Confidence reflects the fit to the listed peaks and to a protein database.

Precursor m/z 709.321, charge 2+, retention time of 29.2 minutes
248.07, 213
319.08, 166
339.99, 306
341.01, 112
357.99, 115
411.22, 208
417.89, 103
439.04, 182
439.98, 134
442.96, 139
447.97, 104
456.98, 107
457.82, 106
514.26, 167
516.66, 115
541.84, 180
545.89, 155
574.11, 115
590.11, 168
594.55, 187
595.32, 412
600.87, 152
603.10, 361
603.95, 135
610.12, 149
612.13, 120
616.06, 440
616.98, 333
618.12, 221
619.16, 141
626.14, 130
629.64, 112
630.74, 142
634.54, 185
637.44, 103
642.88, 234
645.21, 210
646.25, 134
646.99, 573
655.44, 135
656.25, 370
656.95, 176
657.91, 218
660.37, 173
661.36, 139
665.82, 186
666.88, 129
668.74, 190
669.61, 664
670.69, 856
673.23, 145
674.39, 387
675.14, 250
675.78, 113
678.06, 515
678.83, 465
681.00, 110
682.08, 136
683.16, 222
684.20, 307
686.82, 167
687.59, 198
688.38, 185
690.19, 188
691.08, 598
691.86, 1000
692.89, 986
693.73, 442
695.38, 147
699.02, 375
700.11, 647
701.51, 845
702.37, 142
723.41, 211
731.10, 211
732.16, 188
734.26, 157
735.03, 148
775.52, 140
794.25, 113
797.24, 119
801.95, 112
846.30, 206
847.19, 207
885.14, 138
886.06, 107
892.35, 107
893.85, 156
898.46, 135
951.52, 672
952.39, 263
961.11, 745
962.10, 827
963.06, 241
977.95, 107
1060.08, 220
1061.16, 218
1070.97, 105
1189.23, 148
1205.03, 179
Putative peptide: EVEVDDDPAEATK
Est. probability: 99%
Modifications: none
Share of listed intensity explained: 12%
Bonds covered: 7 of 12
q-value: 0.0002
Neutral mass: 1416.627 Da
Peak annotations: 248.07 = y2; 319.08 = y3; 357.99 = b3; 595.32 = y11^2; 616.06 = y6; 700.11 = p-H2O^2; 846.30 = y8; 961.11 = y9

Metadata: Protein cleavage by trypsin. Peptide fragmentation: CID. The fragment scans are low resolution (about ±0.5 m/z).